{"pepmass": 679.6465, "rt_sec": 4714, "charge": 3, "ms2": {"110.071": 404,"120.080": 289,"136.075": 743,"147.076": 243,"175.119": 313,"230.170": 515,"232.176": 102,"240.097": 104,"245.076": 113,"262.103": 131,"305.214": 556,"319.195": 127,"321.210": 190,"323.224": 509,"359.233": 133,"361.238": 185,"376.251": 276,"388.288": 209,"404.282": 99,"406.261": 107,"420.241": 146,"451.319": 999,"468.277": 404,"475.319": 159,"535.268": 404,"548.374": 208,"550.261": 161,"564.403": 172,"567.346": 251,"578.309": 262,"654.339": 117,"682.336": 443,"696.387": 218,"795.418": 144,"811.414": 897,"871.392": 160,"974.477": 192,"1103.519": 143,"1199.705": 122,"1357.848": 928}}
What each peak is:
y1 +Q: 147.076
y2 +D: 262.103
b1 +(tmtpro)-Y: 468.277
b2 +V: 567.346
b3 +E: 696.387
b4 +D: 811.414
b5 +Y: 974.477
b6 +E: 1103.519
y2-NH3: 245.076
imm(Y): 136.075
whole tag: 305.214
Proposed peptide: (tmtpro)-YVEDYEQGLSGETDQ
Confidence: 99%
PTMs: a TMTpro tag on the N-terminus | Formula: C81[13C]7H130N18[15N]2O35 | Calculated monoisotopic mass: 2035.9183 Da | Matched intensity: 33% | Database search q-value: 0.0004 | From protein: P2X purinoceptor (P2rx4, Q9Z257) | Protein positions: 374-388 | Observed mass: 2035.918 Da | Order taken from the database: Q7-T13
Probably co-isolated: (tmtpro)-DDFLQQNGYTPYDR (3+), giving y1 175.119, b2 535.268, y4 550.261, b3 682.336, b4 795.418, y7 871.392

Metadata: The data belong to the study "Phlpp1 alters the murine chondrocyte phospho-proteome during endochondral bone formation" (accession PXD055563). The sample is from Mus musculus. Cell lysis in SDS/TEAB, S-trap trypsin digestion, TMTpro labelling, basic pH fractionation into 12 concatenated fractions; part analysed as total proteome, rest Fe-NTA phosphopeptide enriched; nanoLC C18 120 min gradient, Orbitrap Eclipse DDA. Proteolysis was carried out with trypsin.